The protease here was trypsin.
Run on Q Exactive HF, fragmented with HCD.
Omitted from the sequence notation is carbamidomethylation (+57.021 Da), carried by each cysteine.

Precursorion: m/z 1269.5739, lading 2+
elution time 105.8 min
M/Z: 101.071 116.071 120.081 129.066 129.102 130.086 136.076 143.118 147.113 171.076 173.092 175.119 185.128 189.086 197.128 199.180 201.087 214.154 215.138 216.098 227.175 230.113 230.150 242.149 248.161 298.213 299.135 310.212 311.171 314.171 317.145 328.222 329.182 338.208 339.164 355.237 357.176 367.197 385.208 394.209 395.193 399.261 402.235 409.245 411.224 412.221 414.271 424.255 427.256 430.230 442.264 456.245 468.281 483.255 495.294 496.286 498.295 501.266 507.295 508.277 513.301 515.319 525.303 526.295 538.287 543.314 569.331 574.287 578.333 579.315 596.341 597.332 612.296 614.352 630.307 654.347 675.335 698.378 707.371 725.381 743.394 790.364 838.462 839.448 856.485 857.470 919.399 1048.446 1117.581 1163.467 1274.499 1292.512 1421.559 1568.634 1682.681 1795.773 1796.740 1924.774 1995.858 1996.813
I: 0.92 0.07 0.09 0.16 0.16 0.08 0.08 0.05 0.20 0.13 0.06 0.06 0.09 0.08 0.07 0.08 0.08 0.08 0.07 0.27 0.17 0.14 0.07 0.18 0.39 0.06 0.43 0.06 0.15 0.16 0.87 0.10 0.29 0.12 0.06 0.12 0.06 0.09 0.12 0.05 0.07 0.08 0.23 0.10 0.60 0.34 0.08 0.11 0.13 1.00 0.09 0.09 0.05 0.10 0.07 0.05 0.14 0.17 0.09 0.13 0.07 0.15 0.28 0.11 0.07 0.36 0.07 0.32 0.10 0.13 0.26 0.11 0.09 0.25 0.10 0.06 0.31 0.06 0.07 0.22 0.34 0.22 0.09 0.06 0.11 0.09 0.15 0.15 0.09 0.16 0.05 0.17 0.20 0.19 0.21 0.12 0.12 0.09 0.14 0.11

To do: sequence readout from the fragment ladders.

The precursor at m/z 1269.5739 with charge 2+ has a neutral mass of 2537.133 Da.

We read the y series from the C-terminus, starting from water plus a proton (19.018):
y1 147.113: +128.095 = K
y2 248.161: +101.048 = T
y3 411.224: +163.063 = Y
y4 574.287: +163.063 = Y
y5 675.335: +101.048 = T
y6 790.364: +115.029 = D
y7 919.399: +129.035 = E
y8 1048.446: +129.047 = E
y9 1163.467: +115.021 = D
y10 1292.512: +129.045 = E
y11 1421.559: +129.047 = E
y12 1568.634: +147.075 = F
y13 1682.681: +114.047 = N
y14 1795.773: +113.092 = L/I
Final y -> MH+: 742.37 = a gap, left open

Starting from a proton (1.007), the b series reads from the N-terminus:
b2 189.086: +188.079 = a gap (could be G + M, or S + T, in either order)
b3 317.145: +128.059 = Q
b4 430.230: +113.085 = L/I
b5 543.314: +113.084 = L/I
b6 614.352: +71.038 = A
b7 743.394: +129.042 = E
b8 856.485: +113.091 = L/I
b10 1117.581: +261.096 = a gap (could be C(+57.02) + T, or F + N, or M(+15.99) + N, in either order)

Sequence with mass gaps: [gap 188.079]QLLAELNFEEDEEDTYYTK. Any L could be I.

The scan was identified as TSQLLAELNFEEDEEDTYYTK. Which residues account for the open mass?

TS accounts for the 188.079 gap (calc. 188.080).
Whole peptide: calculated 2537.133 Da, measured 2537.133.

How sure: 99%
Interpreted peaks:
* 101.071 = imm Q
* 120.081 = imm F
* 129.102 = y1-H2O+
* 130.086 = y1-NH3+
* 136.076 = imm Y
* 147.113 = y1+
* 171.076 = b2-H2O+
* 173.092 = internal AE-CO
* 185.128 = internal LA
* 189.086 = b2+
* 199.180 = internal LL-CO
* 201.087 = internal AE
* 214.154 = internal QL-CO
* 216.098 = internal SQ
* 227.175 = internal LL
* 230.150 = y2-H2O+
* 242.149 = internal QL
* 248.161 = y2+
* 298.213 = internal LLA
* 299.135 = b3-H2O+
* 311.171 = internal SQL-H2O
* 314.171 = internal LAE
* 317.145 = b3+
* 329.182 = internal SQL
* 339.164 = internal ELN-H2O
* 355.237 = internal QLL
* 357.176 = internal ELN
* 402.235 = a4+
* 411.224 = y3+
* 412.221 = b4-H2O+
* 427.256 = internal LLAE
* 430.230 = b4+
* 442.264 = internal SQLL
* 515.319 = a5+
* 525.303 = b5-H2O+
* 543.314 = b5+
* 574.287 = y4+
* 596.341 = b6-H2O+
* 614.352 = b6+
* 675.335 = y5+
* 725.381 = b7-H2O+
* 743.394 = b7+
* 790.364 = y6+
* 838.462 = b8-H2O+
* 839.448 = b8-NH3+
* 856.485 = b8+
* 919.399 = y7+
* 1048.446 = y8+
* 1117.581 = b10+
* 1163.467 = y9+
* 1274.499 = y10-H2O+
* 1292.512 = y10+
* 1421.559 = y11+
* 1568.634 = y12+
* 1682.681 = y13+
* 1795.773 = y14+